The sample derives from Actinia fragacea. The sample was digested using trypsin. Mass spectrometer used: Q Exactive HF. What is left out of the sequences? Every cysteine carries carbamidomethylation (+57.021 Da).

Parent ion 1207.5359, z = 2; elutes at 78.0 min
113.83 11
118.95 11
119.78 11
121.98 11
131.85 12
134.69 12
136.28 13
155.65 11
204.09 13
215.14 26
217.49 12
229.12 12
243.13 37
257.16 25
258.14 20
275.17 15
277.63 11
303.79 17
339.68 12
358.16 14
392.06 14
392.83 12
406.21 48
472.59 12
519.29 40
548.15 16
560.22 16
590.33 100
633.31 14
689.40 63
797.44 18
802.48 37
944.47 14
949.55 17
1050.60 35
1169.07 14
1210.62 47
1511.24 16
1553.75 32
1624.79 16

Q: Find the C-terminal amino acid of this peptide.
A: Lysine (K)

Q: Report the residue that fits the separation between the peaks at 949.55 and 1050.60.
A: Gap 101.05: threonine (T), residue mass 101.05.

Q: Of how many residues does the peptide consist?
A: 21 amino acid residues.

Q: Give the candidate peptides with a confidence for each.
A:
#1 LEDSDDDADDLCTFIVALMQK: confident, 99%

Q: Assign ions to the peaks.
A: [(590.33, "y5"), (689.40, "y6"), (406.21, "y3"), (1210.62, "y10"), (519.29, "y4"), (243.13, "b2"), (802.48, "y7"), (1050.60, "y9"), (215.14, "a2"), (257.16, "y2-H2O"), (258.14, "y2-NH3"), (949.55, "y8"), (560.22, "b5"), (1624.79, "y14"), (275.17, "y2"), (358.16, "b3"), (229.12, "int(DL)")]

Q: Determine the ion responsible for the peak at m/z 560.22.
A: The peak at m/z 560.22 belongs to b5, i.e. the first 5 residues (LEDSD), charge 1+.

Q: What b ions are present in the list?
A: b2, b3 and b5.